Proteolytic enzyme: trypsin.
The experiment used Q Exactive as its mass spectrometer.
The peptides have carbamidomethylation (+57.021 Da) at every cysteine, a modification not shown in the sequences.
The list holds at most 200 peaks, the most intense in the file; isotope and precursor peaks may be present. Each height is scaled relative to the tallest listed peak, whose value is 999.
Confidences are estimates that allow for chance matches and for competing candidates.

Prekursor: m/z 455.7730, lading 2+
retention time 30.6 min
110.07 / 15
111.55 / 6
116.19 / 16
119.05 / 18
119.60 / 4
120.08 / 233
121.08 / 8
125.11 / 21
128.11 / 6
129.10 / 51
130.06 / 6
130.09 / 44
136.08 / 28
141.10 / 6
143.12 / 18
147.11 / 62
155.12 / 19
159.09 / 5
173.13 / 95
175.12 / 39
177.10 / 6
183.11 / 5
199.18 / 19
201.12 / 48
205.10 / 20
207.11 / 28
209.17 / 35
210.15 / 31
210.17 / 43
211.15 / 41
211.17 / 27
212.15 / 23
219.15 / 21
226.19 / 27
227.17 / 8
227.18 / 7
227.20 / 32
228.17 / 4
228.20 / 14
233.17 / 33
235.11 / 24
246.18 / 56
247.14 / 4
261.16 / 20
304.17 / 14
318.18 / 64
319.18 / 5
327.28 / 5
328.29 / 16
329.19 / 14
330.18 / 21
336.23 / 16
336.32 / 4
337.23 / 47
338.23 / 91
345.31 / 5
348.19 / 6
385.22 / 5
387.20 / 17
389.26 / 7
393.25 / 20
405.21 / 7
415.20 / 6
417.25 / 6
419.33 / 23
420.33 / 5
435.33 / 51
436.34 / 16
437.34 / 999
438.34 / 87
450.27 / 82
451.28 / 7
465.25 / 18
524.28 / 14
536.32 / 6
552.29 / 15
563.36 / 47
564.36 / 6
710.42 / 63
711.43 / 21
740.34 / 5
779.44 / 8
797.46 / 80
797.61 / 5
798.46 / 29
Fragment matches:
147.11: y1
246.18: y2
393.25: y3
450.27: y4
563.36: y5
710.42: y6
797.46: y7
201.12: b2
348.19: b3
129.10: y1-18
130.09: y1-17
779.44: y7-18
183.11: b2-18
330.18: b3-18
173.13: a2
304.17: int GFV
318.18: int FLG
405.21: int SFLG
417.25: int LGFV
465.25: int FLGF
120.08: Imm-F
121.08: Imm-F isotope
451.28: y4 isotope
564.36: y5 isotope
711.43: y6 isotope
798.46: y7 isotope
ID: LSFLGFVK
P(correct): 99%
Molecular formula: C46H71N9O10
Calculated mass: 909.5324 Da
Error: -1.0 ppm
Explained intensity: 34%
Backbone bonds with an ion: 7 of 7
Measured neutral mass: 909.531 Da